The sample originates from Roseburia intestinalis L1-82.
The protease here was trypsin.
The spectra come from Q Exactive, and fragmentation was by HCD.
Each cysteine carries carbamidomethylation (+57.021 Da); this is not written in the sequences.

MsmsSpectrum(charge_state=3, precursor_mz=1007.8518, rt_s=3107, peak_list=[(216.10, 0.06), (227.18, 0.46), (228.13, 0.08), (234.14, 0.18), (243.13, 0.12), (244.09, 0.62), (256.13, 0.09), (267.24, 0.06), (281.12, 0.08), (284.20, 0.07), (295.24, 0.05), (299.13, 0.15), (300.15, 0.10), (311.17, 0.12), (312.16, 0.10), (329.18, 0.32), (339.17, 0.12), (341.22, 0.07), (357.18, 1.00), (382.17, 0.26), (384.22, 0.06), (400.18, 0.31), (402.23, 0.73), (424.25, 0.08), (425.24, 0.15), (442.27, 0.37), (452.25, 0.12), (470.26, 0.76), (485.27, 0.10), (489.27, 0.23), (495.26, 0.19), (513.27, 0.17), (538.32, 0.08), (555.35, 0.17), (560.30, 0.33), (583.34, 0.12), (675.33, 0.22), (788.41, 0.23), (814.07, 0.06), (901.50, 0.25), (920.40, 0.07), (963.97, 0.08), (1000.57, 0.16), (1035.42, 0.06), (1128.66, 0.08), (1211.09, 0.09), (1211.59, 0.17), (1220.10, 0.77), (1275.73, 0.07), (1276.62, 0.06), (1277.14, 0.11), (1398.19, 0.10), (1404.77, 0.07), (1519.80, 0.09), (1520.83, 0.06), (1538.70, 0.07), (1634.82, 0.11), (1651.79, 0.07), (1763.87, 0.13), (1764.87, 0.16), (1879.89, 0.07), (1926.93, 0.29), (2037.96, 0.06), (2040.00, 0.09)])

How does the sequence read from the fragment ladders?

Precursor m/z 1007.8518 at 3+ works out to 3020.534 Da neutral mass.

y ions read from the C-terminal end; the starting point is water plus a proton (19.018):
y2 234.14: +215.12 = a gap that may be K + S (this step gives no order)
y4 402.23: +168.09 = a gap that may be A + P (this step gives no order)
y5 489.27: +87.04 = S
y6 560.30: +71.03 = A
y7 675.33: +115.03 = D
y8 788.41: +113.08 = L/I
y9 901.50: +113.09 = L/I
y10 1000.57: +99.07 = V
y11 1128.66: +128.09 = K
y12 1275.73: +147.07 = F
y13 1404.77: +129.04 = E
y14 1519.80: +115.03 = D
y15 1634.82: +115.02 = D
y16 1763.87: +129.05 = E
y17 1926.93: +163.06 = Y
y18 2040.00: +113.07 = L/I
The last y ion falls 981.54 short of MH+, which corresponds to an unassigned stretch

b-ion series, N-terminus onward, starting at 1.007 (a proton):
b2 227.18: +226.17 = perhaps L/I + L/I
b3 284.20: +57.02 = G
b4 341.22: +57.02 = G
b5 470.26: +129.04 = E
b6 583.34: +113.08 = L/I

Joining the ladders at b 583.34 and y 2040.00: 399.21 = an unassigned stretch

Combined: <226.17>GGEL<399.21>LYEDDEFKVLLDAS<168.09><215.12>. These steps give only the mass of each gap. L stands for leucine or isoleucine, which have the same mass.

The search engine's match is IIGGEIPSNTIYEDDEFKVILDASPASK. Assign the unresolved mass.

II weighs 226.168, for the gap of 226.17.
PSNT weighs 399.175, for the gap of 399.21.
PA weighs 168.090, for the gap of 168.09.
SK weighs 215.127, for the gap of 215.12.
Peptide mass: 3020.523 Da (calculated).

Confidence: almost certain
What each peak is: y2 = 234.14; y4 = 402.23; y5 = 489.27; y6 = 560.30; y7 = 675.33; y8 = 788.41; y9 = 901.50; y10 = 1000.57; y11 = 1128.66; y12 = 1275.73; y13 = 1404.77; y14 = 1519.80; y15 = 1634.82; y16 = 1763.87; y17 = 1926.93; y17^2+ = 963.97; y18 = 2040.00; y22^2+ = 1220.10; y26^2+ = 1398.19; b2 = 227.18; b3 = 284.20; b4 = 341.22; b5 = 470.26; b6 = 583.34; y4-H2O = 384.22; y22-H2O^2+ = 1211.09; y22-NH3^2+ = 1211.59; b5-H2O = 452.25; a5 = 442.27; a6 = 555.35; NT internal = 216.10; IGG internal = 228.13; EI internal = 243.13; GGE internal = 244.09; ASP internal = 256.13; PSN-H2O internal = 281.12; PSN internal = 299.13; GEI internal = 300.15; NTI-H2O internal = 311.17; NTI internal = 329.18; IGGE internal = 357.18; PSNT internal = 400.18; PSNTI internal = 513.27; y16 isotope = 1764.87